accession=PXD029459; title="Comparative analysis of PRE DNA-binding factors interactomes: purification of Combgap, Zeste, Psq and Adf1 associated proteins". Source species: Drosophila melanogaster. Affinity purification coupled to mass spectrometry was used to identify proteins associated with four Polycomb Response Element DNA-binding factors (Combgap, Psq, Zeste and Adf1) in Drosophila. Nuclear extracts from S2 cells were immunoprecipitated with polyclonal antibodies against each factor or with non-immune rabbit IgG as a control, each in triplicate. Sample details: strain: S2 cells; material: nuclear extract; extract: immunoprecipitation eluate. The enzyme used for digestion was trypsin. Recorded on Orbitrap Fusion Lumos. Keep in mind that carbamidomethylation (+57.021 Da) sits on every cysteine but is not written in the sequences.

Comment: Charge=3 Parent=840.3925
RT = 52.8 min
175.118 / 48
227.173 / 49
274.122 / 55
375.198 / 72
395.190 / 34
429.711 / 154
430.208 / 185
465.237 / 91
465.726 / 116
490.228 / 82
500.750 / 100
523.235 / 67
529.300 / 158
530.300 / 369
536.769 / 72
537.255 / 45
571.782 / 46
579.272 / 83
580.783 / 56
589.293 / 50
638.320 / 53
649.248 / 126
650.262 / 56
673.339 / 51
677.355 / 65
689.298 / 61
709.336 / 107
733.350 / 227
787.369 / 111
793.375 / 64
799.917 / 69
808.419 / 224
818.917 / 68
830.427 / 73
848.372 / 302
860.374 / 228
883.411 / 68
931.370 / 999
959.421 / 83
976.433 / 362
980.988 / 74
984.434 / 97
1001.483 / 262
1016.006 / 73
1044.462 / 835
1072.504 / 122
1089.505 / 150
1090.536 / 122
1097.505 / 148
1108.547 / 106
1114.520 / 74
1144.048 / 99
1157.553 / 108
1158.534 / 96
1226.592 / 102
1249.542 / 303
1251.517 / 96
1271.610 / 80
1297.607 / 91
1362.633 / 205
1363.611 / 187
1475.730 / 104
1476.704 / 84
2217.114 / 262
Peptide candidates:
1) HYM(+15.99)SNPNAIILCIQDGSVDAER: 0.99
Modified residues: oxidation on M3; Matched intensity: 48%; Bond coverage: 14 of 21; Order not fixed by the main ion series: H1-N5, P6-N7, G16-S17, A20-E21
Ion assignments:
175.118  y1
375.198  y3
490.228  y4
589.293  y5
733.350  y7
848.372  y8
976.433  y9
1089.505  y10
1249.542  y11
1362.633  y12
1475.730  y13
830.427  y15^2+
649.248  b5
931.370  b8
1044.462  b9
1157.553  b10
579.272  b10^2+
959.421  y9-NH3
1072.504  y10-NH3
227.173  internal II
274.122  internal LC